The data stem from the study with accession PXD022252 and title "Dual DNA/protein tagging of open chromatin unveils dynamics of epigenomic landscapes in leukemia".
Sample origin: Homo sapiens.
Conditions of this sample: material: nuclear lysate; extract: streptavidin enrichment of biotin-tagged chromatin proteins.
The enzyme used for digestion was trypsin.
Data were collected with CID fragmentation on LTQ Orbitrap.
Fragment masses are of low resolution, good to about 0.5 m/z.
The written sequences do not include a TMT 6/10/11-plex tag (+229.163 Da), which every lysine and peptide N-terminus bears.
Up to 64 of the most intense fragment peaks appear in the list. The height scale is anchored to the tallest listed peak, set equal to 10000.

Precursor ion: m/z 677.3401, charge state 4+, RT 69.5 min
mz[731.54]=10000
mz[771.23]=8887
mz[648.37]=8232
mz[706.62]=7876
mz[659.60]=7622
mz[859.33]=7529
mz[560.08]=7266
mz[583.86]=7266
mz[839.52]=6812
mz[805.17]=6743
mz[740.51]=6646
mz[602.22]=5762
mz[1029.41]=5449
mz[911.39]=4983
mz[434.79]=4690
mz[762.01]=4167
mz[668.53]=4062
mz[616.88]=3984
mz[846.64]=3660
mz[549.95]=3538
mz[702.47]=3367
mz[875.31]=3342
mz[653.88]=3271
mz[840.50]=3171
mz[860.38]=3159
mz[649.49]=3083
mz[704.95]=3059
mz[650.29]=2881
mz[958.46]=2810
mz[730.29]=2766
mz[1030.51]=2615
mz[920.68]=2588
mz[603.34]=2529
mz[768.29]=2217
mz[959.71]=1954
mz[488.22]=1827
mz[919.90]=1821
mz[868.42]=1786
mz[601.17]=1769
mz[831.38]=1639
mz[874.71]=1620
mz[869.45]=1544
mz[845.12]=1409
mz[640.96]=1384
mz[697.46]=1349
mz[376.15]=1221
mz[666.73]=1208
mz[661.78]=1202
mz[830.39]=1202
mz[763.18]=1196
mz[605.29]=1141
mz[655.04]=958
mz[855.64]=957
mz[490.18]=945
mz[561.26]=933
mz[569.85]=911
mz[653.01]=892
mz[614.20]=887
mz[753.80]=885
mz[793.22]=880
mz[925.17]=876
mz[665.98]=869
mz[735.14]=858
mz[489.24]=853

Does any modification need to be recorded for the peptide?
Modifications to report: none.

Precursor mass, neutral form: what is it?
The expression (m/z − 1.00728) × 4 evaluates to 2705.331 Da.

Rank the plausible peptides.
EELEEVAHELAETEHENTVLR (prob. 0.99)

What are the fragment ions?
488.22 y4 or b2, 560.08 y14 3+, 583.86 b8 2+ or y15 3+, 601.17 b3, 602.22 y5, 603.34 y5 isotope, 614.20 y10 2+, 616.88 y16 3+, 648.37 b9 2+, 659.60 b15 3+ or y17 3+, 704.95 b10 2+, 706.62 y12 2+, 730.29 b4, 731.54 y6 or b11-H2O 2+, 771.23 y13 2+, 805.17 b12 2+, 839.52 y14 2+, 855.64 b13 2+, 859.33 b5, 860.38 b5 isotope, 868.42 y7, 875.31 y15 2+, 919.90 b14 2+, 958.46 b6, 1029.41 b7, 1030.51 b7 isotope

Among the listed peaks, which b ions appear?
b3, b4, b5, b6, b7, b9, b10, b12, b13 and b14.

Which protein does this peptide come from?
Outer dense fiber protein 2 (ODF2, Q5BJF6), residues 160 to 180.

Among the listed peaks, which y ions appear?
y5, y7, y10, y12, y13, y14, y15 and y16.